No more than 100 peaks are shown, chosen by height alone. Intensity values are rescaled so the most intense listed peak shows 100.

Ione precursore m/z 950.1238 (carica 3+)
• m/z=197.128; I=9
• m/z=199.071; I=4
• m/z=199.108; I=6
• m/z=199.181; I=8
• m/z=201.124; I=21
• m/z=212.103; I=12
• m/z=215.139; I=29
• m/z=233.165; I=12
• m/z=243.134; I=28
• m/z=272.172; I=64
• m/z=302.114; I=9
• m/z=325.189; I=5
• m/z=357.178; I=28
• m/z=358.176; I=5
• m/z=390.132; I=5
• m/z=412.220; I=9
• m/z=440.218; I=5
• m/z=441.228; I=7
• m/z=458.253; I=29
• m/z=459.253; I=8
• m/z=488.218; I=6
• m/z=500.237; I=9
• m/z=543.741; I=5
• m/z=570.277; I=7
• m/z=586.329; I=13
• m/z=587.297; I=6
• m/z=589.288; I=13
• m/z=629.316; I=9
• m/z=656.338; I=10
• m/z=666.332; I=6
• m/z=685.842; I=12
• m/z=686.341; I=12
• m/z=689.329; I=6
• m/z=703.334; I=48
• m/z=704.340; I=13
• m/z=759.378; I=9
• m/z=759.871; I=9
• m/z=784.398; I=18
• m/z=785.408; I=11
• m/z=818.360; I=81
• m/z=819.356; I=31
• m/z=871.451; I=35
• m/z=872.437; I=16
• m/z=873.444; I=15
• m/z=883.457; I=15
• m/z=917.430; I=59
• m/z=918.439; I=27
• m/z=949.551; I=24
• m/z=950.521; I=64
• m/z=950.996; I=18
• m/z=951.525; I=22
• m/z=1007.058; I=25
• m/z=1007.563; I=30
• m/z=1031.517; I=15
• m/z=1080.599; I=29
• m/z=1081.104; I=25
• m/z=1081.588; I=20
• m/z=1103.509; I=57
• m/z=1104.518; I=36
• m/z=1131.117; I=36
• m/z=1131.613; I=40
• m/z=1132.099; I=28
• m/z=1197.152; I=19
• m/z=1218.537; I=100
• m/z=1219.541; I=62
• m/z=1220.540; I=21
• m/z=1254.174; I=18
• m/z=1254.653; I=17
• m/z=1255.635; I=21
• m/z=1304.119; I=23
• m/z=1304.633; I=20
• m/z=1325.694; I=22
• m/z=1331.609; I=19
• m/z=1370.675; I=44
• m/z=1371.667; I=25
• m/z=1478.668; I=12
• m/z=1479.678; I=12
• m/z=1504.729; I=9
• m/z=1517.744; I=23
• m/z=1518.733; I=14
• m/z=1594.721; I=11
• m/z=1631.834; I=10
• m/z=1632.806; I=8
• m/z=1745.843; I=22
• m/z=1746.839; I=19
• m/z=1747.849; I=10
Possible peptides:
#1 LENMVQRPSTVDFIDWVDNMWPR (confident)
PTMs: none | Elemental formula: C127H190N34O37S2 | Explained intensity: 59% | Cleavages seen: 16 of 22 | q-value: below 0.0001 | Precursor neutral mass: 2847.350 Da | Residues the ladder does not order: L1-E2, Q6-R7, P8-V11, P22-R23
Peak identities: y2 at 272.172, y3 at 458.253, y4 at 589.288, y5 at 703.334, y6 at 818.360, y7 at 917.430, y8 at 1103.509, y9 at 1218.537, y10 at 1331.609, y11 at 1478.668, b2 at 243.134, b3 at 357.178, b4 at 488.218, b5 at 587.297, b7 at 871.451, b11 at 1255.635, b12 at 1370.675, b12²⁺ at 685.842, b13 at 1517.744, b13²⁺ at 759.378, b15 at 1745.843, y3-NH3 at 441.228, y8-NH3²⁺ at 543.741, b10-NH3²⁺ at 570.277, a2 at 215.139, internal TV at 201.124, internal DW at 302.114, internal PSTVD at 500.237, y3 13C at 459.253, b12²⁺ 13C at 686.341, y5 13C at 704.340, y6 13C at 819.356, y7 13C at 918.439, y8 13C at 1104.518, y9 13C at 1219.541, y9 13C2 at 1220.540, b12 13C at 1371.667, y11 13C at 1479.678, b15 13C at 1746.839, b15 13C2 at 1747.849

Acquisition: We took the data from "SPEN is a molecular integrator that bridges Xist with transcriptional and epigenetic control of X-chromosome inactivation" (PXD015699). In terms of species, the sample is from Mus musculus. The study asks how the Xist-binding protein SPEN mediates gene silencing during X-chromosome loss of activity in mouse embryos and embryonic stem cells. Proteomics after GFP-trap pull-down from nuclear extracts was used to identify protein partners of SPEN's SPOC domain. Conditions of this sample: material: nuclear extract; extract: GFP-trap immunoprecipitate. Proteolytic enzyme: trypsin. Acquired on Q Exactive HF-X with HCD.